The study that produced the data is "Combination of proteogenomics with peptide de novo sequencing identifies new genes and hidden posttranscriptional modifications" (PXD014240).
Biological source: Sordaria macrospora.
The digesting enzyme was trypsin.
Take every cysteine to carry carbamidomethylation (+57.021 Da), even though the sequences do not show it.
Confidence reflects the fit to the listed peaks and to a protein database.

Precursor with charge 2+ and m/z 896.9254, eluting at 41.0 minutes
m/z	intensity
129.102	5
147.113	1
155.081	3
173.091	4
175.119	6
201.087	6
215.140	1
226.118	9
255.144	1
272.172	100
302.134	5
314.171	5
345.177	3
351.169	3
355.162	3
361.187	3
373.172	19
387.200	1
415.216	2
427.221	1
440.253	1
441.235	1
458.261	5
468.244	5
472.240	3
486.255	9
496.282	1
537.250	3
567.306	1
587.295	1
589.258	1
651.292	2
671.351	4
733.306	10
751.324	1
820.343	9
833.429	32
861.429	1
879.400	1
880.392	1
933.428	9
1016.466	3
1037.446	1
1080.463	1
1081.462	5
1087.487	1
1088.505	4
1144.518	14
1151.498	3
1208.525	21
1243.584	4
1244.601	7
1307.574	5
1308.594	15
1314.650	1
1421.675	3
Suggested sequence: ATAEIVGAM(+15.99)LSGSSDDPR
Conf.: 0.99
Mods: oxidation on M9
Elemental formula: C72H121N21O30S
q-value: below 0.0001
Protein: Uncharacterized protein (SMACR_03336, A0A8S8ZG01)
Position in protein: 1479-1496
Measured neutral mass: 1791.836 Da
Explained peaks: 175.12 y1, 272.17 y2, 387.20 y3, 589.26 y5, 733.31 y7, 820.34 y8, 933.43 y9, 1080.46 y10, 1151.50 y11, 1208.53 y12, 173.09 b2, 373.17 b4, 486.26 b5, 255.14 y2-NH3, 1016.47 y10-CH4SO, 1144.52 y12-CH4SO, 1243.58 y13-CH4SO, 155.08 b2-H2O, 226.12 b3-H2O, 355.16 b4-H2O, 468.24 b5-H2O, 345.18 a4, 458.26 a5, 201.09 int. AE, 302.13 int. TAE, 314.17 int. AEI, 415.22 int. TAEI